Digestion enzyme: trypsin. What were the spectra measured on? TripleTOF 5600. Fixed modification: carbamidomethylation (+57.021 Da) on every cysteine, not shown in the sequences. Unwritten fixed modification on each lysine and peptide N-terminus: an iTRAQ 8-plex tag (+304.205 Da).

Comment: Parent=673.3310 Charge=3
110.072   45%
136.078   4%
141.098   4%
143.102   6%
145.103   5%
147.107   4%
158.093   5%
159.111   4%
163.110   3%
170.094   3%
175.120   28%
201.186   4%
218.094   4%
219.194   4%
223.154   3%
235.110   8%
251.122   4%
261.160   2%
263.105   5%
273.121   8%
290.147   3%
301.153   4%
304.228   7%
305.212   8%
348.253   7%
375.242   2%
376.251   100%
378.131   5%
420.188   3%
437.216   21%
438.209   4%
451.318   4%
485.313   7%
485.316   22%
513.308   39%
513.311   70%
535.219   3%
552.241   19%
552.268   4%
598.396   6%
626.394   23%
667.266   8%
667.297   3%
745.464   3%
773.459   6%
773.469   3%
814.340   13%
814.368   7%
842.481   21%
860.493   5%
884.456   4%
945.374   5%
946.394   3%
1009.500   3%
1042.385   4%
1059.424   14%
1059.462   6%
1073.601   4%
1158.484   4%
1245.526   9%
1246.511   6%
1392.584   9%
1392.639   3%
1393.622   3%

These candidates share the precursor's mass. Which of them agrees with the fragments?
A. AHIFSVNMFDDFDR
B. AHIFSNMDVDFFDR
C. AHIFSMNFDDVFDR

A
Matched b and y ions stand at 17 for A, 11 for B and 11 for C.

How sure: near certain, 99%
Annotated peaks:
immonium H: 110.072
y1-NH3: 158.093
y1: 175.120
FS internal: 235.110
IF internal: 261.160
FD internal: 263.105
y2-NH3: 273.121
y2: 290.147
SVN internal: 301.153
intact tag: 305.212
a1: 348.253
b1: 376.251
FDD internal: 378.131
y3-NH3: 420.188
y3: 437.216
a2: 485.313
b2: 513.308
y4-NH3: 535.219
y4: 552.241
a3: 598.396
b3: 626.394
y5: 667.266
a4: 745.464
b4: 773.459
y6: 814.340
b5-H2O: 842.481
b5: 860.493
y7: 945.374
y8-NH3: 1042.385
y8: 1059.424
b7: 1073.601
y9: 1158.484
y10: 1245.526
y11: 1392.584